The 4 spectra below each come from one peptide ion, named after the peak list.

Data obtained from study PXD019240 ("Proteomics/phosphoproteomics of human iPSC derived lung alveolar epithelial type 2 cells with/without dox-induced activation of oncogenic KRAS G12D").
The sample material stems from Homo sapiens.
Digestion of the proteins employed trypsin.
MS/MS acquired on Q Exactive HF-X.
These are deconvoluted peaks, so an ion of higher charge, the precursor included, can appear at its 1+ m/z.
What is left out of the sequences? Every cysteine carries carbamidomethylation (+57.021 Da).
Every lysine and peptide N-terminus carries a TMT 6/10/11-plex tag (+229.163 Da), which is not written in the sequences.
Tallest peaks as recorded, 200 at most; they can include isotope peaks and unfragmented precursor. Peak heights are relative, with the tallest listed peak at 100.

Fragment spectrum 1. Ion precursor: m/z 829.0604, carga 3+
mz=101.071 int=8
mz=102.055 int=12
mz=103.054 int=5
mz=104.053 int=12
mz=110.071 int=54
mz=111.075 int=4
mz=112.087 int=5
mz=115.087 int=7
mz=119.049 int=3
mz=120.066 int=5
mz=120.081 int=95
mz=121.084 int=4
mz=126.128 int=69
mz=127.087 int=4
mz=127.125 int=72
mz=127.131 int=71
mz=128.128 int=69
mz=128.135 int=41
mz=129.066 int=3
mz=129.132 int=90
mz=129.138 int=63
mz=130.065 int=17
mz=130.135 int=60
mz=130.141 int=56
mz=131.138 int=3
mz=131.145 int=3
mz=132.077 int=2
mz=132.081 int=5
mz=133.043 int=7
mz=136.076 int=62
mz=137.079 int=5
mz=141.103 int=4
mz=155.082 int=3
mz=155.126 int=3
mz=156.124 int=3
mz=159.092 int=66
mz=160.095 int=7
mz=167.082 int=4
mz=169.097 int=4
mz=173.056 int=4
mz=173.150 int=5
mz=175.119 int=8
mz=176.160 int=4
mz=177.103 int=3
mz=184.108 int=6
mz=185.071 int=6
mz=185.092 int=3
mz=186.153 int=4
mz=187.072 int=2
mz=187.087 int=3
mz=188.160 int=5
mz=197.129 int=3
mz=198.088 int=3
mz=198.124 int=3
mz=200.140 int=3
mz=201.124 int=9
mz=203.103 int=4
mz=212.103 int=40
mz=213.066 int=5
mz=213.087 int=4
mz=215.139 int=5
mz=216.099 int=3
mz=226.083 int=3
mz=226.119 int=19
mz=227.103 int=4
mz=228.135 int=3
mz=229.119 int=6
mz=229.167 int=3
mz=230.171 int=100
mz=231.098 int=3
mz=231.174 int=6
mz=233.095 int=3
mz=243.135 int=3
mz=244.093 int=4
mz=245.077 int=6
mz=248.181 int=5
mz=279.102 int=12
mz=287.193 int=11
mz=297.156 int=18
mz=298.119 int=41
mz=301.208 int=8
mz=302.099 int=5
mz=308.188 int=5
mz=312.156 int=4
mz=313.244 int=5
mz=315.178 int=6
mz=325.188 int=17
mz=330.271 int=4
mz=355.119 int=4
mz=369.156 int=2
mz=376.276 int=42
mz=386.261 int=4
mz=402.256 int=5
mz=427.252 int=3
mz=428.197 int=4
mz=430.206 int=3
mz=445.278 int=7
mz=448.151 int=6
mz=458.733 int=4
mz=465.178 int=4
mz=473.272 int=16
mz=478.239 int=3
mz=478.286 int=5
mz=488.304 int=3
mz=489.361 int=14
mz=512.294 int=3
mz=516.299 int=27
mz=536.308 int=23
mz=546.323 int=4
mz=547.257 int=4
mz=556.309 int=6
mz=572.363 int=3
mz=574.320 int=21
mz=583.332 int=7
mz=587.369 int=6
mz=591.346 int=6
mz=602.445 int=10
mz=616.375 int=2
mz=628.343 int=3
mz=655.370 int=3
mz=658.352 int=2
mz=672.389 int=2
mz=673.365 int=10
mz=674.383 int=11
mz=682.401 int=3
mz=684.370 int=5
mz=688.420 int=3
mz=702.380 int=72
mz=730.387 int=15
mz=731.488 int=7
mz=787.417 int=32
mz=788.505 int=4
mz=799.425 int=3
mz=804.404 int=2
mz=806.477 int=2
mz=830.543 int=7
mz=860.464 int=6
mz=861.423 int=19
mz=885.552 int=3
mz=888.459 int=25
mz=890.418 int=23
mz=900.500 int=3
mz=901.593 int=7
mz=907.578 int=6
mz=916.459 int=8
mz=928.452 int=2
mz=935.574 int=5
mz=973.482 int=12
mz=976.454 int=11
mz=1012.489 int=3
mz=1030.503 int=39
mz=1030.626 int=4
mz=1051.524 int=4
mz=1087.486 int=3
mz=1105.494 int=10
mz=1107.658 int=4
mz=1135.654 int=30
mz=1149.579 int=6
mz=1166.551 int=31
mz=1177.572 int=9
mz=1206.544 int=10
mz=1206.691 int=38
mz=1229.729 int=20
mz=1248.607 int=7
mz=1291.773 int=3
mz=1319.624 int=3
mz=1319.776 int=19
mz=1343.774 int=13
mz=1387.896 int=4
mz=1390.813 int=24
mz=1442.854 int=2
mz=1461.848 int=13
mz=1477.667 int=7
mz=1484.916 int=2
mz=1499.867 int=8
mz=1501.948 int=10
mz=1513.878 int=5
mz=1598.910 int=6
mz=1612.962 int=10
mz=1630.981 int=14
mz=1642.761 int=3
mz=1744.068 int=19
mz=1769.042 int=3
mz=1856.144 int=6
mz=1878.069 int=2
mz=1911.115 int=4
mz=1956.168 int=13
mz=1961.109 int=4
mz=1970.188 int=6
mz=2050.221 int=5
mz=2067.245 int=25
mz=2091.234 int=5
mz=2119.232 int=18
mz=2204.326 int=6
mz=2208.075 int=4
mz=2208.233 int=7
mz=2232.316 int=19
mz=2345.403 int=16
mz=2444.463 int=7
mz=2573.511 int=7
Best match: GWTQWYDLTEDGTRPQAMT
Certainty: confident, 99%
Could also be: none in contention
Mass error: +0.4 ppm | Backbone bonds with an ion: 14 of 18
Peak assignments: 101.07 -> imm(Q); 102.06 -> y1-H2O; 104.05 -> imm(M); 112.09 -> imm(R-NH3); 120.07 -> y1; 126.13 -> reporter ion; 127.13 -> reporter ion; 127.13 -> reporter ion; 128.13 -> reporter ion; 128.14 -> reporter ion; 129.13 -> reporter ion; 129.14 -> reporter ion; 130.14 -> reporter ion; 130.14 -> reporter ion; 131.14 -> reporter ion; 131.15 -> reporter ion; 136.08 -> imm(Y); 137.08 -> imm(Y) M+1; 159.09 -> imm(W); 160.10 -> imm(W) M+1; 230.17 -> whole tag; 231.17 -> whole tag M+1; 233.10 -> y2-H2O; 287.19 -> b1; 297.16 -> int PQA; 302.10 -> int EDG; 315.18 -> int GTR; 428.20 -> int PQAM; 430.21 -> int DGTR; 445.28 -> a2; 465.18 -> int WYD; 473.27 -> b2; 546.32 -> a3; 547.26 -> y5; 556.31 -> b3-H2O; 574.32 -> b3; 674.38 -> a4; 684.37 -> b4-H2O; 702.38 -> b4; 804.40 -> y7; 860.46 -> a5; 861.42 -> y8; 888.46 -> b5; 976.45 -> y9; 1051.52 -> b6; 1087.49 -> y10-H2O; 1105.49 -> y10; 1166.55 -> b7; 1206.54 -> y11; 1319.62 -> y12

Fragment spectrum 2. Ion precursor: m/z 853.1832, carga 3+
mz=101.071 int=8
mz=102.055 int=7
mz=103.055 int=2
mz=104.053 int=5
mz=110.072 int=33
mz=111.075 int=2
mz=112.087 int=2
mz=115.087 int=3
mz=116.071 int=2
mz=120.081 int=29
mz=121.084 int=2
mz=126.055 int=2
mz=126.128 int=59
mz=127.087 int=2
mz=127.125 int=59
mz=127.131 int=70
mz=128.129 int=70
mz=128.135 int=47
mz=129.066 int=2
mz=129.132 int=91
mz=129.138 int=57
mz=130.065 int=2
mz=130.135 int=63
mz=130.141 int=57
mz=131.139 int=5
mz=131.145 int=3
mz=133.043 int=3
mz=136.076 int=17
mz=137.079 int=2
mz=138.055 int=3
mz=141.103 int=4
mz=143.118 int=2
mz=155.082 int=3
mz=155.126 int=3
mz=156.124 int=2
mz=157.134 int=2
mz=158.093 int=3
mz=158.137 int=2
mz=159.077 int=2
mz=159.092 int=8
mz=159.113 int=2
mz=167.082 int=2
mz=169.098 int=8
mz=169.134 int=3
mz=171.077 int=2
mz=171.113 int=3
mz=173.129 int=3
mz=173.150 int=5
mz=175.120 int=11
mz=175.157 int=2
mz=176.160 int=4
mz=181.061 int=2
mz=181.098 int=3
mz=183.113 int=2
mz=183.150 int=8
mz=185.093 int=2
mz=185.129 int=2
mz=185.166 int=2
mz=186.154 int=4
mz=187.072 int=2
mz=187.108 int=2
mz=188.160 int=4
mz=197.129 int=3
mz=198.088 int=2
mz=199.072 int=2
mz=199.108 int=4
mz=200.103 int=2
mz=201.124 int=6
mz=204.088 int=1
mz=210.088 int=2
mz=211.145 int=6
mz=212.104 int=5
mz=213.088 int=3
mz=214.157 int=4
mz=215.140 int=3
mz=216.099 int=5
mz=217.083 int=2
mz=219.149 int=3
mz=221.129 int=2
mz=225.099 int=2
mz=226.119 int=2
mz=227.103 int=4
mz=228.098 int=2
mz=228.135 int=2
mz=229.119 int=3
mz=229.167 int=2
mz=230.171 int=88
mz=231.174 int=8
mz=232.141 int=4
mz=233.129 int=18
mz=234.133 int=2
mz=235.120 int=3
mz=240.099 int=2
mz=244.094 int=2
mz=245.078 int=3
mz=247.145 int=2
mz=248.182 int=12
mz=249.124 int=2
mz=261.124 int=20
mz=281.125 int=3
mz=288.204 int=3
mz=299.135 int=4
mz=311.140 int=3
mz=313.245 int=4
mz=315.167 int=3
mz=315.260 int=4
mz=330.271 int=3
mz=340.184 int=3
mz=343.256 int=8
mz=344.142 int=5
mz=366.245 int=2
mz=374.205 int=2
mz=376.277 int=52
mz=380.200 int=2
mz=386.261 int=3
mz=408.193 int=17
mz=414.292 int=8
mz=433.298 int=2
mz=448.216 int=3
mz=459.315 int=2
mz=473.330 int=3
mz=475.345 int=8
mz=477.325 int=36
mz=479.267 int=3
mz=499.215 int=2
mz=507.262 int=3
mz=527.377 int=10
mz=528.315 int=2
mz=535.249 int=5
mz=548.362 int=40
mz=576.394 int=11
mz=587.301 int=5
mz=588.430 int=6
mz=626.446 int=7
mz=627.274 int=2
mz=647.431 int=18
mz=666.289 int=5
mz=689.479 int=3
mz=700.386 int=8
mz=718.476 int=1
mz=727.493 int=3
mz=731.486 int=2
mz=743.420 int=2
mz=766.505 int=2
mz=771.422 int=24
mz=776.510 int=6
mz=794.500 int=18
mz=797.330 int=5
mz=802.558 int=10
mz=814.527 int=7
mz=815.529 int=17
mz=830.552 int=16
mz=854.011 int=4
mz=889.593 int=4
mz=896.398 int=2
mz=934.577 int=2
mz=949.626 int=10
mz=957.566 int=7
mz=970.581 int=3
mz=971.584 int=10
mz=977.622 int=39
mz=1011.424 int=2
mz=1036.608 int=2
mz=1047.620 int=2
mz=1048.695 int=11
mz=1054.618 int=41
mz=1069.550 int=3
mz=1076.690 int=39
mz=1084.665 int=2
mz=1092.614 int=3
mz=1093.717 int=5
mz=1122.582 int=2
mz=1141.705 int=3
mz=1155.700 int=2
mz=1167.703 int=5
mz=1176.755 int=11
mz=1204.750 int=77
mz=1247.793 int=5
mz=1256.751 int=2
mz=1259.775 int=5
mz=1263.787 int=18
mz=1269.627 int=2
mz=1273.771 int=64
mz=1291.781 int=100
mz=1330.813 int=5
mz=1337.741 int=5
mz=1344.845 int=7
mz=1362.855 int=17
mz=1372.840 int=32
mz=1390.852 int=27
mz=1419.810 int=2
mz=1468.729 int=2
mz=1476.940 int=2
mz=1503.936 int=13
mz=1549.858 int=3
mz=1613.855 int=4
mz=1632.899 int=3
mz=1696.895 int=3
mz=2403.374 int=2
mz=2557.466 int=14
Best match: SKGVFVQSVLPYFVATK
Certainty: confident, 99%
Could also be: none in contention
Mass error: -0.4 ppm | Backbone bonds with an ion: 14 of 16
Peak assignments: 101.07 -> imm(Q); 120.08 -> imm(F); 121.08 -> imm(F) M+1; 126.13 -> reporter ion; 127.13 -> reporter ion; 127.13 -> reporter ion; 128.13 -> reporter ion; 128.14 -> reporter ion; 129.13 -> reporter ion; 129.14 -> reporter ion; 130.14 -> reporter ion; 130.14 -> reporter ion; 131.14 -> reporter ion; 131.15 -> reporter ion; 136.08 -> imm(Y); 137.08 -> imm(Y) M+1; 143.12 -> int VA-CO; 159.11 -> int SV-CO; 169.10 -> int SV-H2O; 171.11 -> int VA; 183.15 -> int LP-CO; 187.11 -> int SV; 198.09 -> int QS-H2O; 211.15 -> int LP; 216.10 -> int QS; 219.15 -> int VF-CO; 228.14 -> int VQ; 230.17 -> whole tag; 231.17 -> whole tag M+1; 233.13 -> int PY-CO; 234.13 -> int PY-CO M+1; 247.15 -> int VF; 261.12 -> int PY; 311.14 -> int YF; 315.17 -> int VQS; 366.25 -> b3++; 376.28 -> y1; 408.19 -> int PYF; 459.32 -> y2-H2O; 477.33 -> y2; 507.26 -> int PYFV; 548.36 -> y3; 647.43 -> y4; 731.49 -> b3; 794.50 -> y5; 802.56 -> a4; 830.55 -> b4; 949.63 -> a5; 957.57 -> y6; 977.62 -> b5; 1036.61 -> y7-H2O; 1048.70 -> a6; 1054.62 -> y7; 1076.69 -> b6; 1167.70 -> y8; 1176.76 -> a7; 1204.75 -> b7; 1263.79 -> a8; 1273.77 -> b8-H2O; 1291.78 -> b8; 1362.86 -> a9; 1372.84 -> b9-H2O; 1390.85 -> b9; 1503.94 -> b10

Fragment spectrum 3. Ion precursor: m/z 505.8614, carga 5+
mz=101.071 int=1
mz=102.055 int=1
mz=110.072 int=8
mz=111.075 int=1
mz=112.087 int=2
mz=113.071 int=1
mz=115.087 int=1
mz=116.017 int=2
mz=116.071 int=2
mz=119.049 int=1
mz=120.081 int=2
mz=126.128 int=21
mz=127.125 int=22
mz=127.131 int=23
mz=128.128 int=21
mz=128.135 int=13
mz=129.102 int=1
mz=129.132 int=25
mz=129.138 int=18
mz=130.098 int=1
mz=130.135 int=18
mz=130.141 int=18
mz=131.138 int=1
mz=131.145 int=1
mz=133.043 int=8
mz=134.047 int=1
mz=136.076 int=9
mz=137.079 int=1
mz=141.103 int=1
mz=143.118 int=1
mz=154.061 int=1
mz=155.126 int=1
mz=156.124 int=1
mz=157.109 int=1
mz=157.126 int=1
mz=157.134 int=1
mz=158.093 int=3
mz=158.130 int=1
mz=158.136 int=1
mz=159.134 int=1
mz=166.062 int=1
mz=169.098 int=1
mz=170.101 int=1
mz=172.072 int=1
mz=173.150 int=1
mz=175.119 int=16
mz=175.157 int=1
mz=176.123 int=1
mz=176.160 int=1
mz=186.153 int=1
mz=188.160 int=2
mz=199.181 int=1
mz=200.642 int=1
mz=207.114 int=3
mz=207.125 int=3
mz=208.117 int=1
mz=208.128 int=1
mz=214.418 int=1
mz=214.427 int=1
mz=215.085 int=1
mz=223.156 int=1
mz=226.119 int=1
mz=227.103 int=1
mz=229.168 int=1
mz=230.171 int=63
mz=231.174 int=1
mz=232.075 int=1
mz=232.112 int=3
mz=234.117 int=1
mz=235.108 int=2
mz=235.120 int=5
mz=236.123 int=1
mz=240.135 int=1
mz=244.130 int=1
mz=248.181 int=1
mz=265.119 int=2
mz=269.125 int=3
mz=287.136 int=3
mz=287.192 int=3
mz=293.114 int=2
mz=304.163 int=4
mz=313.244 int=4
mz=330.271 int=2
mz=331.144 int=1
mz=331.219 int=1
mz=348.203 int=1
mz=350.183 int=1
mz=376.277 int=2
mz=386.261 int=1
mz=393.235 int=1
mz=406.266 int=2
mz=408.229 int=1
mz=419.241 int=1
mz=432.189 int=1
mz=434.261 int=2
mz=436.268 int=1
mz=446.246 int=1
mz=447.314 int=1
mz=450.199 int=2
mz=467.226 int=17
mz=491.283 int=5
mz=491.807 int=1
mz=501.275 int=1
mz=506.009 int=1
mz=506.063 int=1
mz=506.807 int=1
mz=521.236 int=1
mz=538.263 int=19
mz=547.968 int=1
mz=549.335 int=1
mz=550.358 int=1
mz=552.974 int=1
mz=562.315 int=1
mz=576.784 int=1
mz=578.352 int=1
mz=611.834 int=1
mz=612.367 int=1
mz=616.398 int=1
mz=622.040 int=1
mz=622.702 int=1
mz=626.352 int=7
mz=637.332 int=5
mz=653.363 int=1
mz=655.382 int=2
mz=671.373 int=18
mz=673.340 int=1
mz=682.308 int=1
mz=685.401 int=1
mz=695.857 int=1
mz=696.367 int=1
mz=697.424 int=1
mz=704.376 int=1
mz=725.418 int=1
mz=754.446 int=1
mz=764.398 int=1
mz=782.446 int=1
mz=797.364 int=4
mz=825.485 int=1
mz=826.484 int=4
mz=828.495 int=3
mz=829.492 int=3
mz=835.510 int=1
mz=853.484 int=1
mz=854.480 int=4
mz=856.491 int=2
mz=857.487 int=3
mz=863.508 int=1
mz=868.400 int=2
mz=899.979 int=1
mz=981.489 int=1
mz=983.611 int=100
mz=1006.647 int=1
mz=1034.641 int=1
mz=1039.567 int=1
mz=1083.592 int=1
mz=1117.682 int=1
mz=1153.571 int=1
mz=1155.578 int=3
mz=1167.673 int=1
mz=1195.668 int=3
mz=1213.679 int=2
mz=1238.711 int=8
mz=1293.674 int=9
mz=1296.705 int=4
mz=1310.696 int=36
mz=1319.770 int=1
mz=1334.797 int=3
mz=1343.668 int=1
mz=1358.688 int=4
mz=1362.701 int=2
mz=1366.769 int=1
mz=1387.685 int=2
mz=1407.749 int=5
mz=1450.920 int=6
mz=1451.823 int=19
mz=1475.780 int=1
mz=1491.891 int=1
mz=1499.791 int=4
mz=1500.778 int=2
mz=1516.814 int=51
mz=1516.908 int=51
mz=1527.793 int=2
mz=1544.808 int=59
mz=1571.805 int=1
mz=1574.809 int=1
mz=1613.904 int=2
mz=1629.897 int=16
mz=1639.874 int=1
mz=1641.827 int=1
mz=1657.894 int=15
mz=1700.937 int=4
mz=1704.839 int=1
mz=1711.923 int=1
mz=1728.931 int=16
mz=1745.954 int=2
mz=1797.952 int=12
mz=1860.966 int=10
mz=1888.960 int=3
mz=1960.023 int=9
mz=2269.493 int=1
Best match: YCEKRDPHLACVAYER
Certainty: confident, 99%
Could also be: none in contention
Mass error: -0.6 ppm | Backbone bonds with an ion: 14 of 15
Peak assignments: 102.06 -> imm(E); 110.07 -> imm(H); 111.08 -> imm(H) M+1; 112.09 -> imm(R-NH3); 126.13 -> reporter ion; 127.13 -> reporter ion; 127.13 -> reporter ion; 128.13 -> reporter ion; 128.14 -> reporter ion; 129.13 -> reporter ion; 129.14 -> reporter ion; 130.14 -> reporter ion; 130.14 -> reporter ion; 131.14 -> reporter ion; 131.15 -> reporter ion; 133.04 -> imm(C(cam)); 134.05 -> imm(C(cam)) M+1; 136.08 -> imm(Y); 137.08 -> imm(Y) M+1; 157.11 -> y1-H2O; 158.09 -> y1-NH3; 175.12 -> y1; 176.12 -> y1 M+1; 230.17 -> whole tag; 231.17 -> whole tag M+1; 234.12 -> y3++; 287.14 -> y2-NH3; 304.16 -> y2; 331.14 -> int ACV; 348.20 -> int PHL; 393.24 -> b1; 419.24 -> int PHLA; 450.20 -> y3-NH3; 467.23 -> y3; 521.24 -> y4-NH3; 538.26 -> y4; 637.33 -> y5; 682.31 -> b3; 704.38 -> b7++; 764.40 -> b8-NH3++; 797.36 -> y6; 868.40 -> y7; 981.49 -> y8; 1039.57 -> b4; 1167.67 -> a5; 1195.67 -> b5; 1293.67 -> b6-NH3; 1310.70 -> b6; 1407.75 -> b7; 1516.81 -> a8; 1527.79 -> b8-NH3; 1544.81 -> b8; 1629.90 -> a9; 1639.87 -> b9-H2O; 1657.89 -> b9; 1700.94 -> a10; 1728.93 -> b10; 1860.97 -> a11; 1888.96 -> b11

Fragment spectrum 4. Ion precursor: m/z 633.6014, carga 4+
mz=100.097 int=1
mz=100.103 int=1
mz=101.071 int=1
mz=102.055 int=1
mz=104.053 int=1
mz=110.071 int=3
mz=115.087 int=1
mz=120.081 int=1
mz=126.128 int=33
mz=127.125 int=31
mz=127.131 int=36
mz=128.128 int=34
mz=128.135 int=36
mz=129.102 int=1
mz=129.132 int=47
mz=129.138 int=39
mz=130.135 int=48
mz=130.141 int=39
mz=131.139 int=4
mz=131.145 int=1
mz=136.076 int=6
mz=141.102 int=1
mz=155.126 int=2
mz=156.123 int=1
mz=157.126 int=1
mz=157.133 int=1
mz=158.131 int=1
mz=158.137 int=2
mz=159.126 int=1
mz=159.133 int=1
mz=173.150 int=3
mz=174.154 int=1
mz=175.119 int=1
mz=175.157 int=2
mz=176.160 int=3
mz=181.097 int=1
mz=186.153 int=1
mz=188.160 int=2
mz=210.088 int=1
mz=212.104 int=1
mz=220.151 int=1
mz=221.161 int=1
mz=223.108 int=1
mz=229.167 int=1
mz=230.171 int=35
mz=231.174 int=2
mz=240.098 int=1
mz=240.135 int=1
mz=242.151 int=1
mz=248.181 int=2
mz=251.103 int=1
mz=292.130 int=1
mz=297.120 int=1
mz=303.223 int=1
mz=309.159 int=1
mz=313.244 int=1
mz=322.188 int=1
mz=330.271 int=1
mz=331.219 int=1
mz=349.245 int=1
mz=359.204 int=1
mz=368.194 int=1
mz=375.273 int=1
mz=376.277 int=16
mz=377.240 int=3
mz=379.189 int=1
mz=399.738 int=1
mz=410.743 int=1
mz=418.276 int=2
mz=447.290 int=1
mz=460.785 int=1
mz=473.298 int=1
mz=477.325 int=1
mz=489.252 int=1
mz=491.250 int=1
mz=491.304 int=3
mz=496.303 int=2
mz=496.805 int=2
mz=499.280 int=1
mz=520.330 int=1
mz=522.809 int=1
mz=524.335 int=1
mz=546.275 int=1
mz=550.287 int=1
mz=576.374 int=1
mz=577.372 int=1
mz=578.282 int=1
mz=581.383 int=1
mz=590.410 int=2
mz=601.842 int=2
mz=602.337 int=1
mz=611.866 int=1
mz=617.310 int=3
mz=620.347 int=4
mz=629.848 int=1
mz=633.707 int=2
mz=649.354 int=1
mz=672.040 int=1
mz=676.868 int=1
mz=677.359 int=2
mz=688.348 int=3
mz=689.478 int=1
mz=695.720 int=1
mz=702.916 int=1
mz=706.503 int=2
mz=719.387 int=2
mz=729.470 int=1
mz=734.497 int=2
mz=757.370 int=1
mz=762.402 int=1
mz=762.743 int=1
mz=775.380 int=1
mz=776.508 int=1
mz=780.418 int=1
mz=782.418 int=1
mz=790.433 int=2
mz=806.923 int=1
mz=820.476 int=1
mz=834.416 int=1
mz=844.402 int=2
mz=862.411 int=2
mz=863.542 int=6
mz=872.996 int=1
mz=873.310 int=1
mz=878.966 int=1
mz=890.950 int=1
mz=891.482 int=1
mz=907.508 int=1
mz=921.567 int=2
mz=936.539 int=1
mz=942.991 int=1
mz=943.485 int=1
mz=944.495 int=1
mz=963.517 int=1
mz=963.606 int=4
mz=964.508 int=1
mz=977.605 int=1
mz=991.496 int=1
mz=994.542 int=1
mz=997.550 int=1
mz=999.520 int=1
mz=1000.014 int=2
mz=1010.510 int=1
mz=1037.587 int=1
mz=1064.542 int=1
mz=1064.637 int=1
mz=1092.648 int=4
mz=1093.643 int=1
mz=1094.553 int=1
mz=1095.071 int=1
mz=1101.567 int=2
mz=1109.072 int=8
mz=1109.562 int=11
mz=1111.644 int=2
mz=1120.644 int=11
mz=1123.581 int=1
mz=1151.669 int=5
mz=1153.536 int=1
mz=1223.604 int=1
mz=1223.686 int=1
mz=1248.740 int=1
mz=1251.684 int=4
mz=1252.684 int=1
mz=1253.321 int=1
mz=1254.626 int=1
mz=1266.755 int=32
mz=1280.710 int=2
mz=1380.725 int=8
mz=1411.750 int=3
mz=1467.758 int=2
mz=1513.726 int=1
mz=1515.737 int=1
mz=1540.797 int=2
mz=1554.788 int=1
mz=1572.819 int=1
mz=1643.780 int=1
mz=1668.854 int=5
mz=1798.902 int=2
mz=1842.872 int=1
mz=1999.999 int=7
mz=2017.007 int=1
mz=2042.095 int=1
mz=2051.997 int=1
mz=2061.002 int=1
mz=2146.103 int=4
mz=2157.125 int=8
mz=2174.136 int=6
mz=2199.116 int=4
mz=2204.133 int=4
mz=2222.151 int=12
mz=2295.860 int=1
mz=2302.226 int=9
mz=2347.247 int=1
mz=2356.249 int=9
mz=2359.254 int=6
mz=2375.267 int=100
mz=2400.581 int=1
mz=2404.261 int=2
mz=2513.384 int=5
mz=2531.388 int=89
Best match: FKEGAEMESSKEDK
Certainty: confident, 99%
Could also be: none in contention
Mass error: +0.2 ppm | Backbone bonds with an ion: 13 of 13
Peak assignments: 102.06 -> imm(E); 104.05 -> imm(M); 120.08 -> imm(F); 126.13 -> reporter ion; 127.13 -> reporter ion; 127.13 -> reporter ion; 128.13 -> reporter ion; 128.14 -> reporter ion; 129.13 -> reporter ion; 129.14 -> reporter ion; 130.14 -> reporter ion; 130.14 -> reporter ion; 131.14 -> reporter ion; 131.15 -> reporter ion; 230.17 -> whole tag; 231.17 -> whole tag M+1; 349.25 -> a1; 376.28 -> y1; 377.24 -> b1; 460.79 -> b4++; 473.30 -> y2-H2O; 491.30 -> y2; 496.30 -> b5++; 496.81 -> b5++ M+1; 602.34 -> y3-H2O; 620.35 -> y3; 706.50 -> a2; 734.50 -> b2; 863.54 -> b3; 977.61 -> y4; 1064.64 -> y5; 1092.65 -> a6; 1093.64 -> a6 M+1; 1120.64 -> b6; 1151.67 -> y6; 1223.69 -> a7; 1251.68 -> b7; 1252.68 -> b7 M+1; 1280.71 -> y7; 1380.73 -> b8; 1411.75 -> y8; 1467.76 -> b9; 1540.80 -> y9; 1554.79 -> b10; 1668.85 -> y11; 2531.39 -> precursor